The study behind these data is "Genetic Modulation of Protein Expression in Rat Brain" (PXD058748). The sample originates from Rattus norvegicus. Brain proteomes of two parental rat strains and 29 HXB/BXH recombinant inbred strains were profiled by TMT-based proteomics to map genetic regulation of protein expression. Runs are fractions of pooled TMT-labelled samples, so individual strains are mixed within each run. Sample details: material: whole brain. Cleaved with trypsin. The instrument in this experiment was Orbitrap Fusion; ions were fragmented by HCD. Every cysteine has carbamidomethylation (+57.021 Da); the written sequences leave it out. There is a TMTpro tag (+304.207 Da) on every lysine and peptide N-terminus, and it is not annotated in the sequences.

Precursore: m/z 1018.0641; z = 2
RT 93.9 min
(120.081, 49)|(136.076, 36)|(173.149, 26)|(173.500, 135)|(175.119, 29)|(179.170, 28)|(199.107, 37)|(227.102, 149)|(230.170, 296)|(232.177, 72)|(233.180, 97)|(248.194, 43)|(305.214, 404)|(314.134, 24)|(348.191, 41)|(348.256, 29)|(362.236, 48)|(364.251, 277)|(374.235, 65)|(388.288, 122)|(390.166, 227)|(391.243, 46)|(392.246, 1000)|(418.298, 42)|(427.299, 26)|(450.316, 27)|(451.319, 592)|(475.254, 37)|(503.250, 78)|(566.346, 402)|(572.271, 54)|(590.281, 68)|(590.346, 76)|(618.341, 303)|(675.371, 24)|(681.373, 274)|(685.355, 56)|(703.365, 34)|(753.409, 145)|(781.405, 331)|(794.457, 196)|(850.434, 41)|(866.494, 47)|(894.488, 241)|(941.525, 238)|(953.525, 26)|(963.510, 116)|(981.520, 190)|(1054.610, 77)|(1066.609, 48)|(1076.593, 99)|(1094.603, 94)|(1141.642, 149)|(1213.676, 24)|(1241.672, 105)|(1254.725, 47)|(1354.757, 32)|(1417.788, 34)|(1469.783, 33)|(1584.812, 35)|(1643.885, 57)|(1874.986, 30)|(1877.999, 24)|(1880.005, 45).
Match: SPEYLSLFIDDK, high, 99%
Share of listed intensity explained: 81%
Bond coverage: 10 of 11
Organism: Rattus norvegicus
Order taken from the database: P2-E3
Marked peaks:
(120.081, 49) "Imm-F"|(136.076, 36) "Imm-Y"|(173.149, 26) "unknown"|(173.500, 135) "unknown"|(175.119, 29) "unknown"|(179.170, 28) "unknown"|(199.107, 37) "PE-CO internal"|(227.102, 149) "PE internal"|(230.170, 296) "unknown"|(232.177, 72) "unknown"|(233.180, 97) "unknown"|(248.194, 43) "unknown"|(305.214, 404) "tag ion"|(314.134, 24) "unknown"|(348.191, 41) "SLF internal"|(348.256, 29) "unknown"|(362.236, 48) "unknown"|(364.251, 277) "a1"|(374.235, 65) "unknown"|(388.288, 122) "unknown"|(390.166, 227) "PEY internal"|(391.243, 46) "unknown"|(392.246, 1000) "b1"|(418.298, 42) "unknown"|(427.299, 26) "unknown"|(450.316, 27) "unknown"|(451.319, 592) "y1"|(475.254, 37) "unknown"|(503.250, 78) "PEYL internal"|(566.346, 402) "y2"|(572.271, 54) "unknown"|(590.281, 68) "PEYLS internal"|(590.346, 76) "a3"|(618.341, 303) "b3"|(675.371, 24) "unknown"|(681.373, 274) "y3"|(685.355, 56) "unknown"|(703.365, 34) "PEYLSL internal"|(753.409, 145) "a4"|(781.405, 331) "b4"|(794.457, 196) "y4"|(850.434, 41) "unknown"|(866.494, 47) "a5"|(894.488, 241) "b5"|(941.525, 238) "y5"|(953.525, 26) "a6"|(963.510, 116) "b6-H2O"|(981.520, 190) "b6"|(1054.610, 77) "y6"|(1066.609, 48) "a7"|(1076.593, 99) "b7-H2O"|(1094.603, 94) "b7"|(1141.642, 149) "y7"|(1213.676, 24) "a8"|(1241.672, 105) "b8"|(1254.725, 47) "y8"|(1354.757, 32) "b9"|(1417.788, 34) "y9"|(1469.783, 33) "b10"|(1584.812, 35) "b11"|(1643.885, 57) "y11"|(1874.986, 30) "unknown"|(1877.999, 24) "unknown"|(1880.005, 45) "unknown".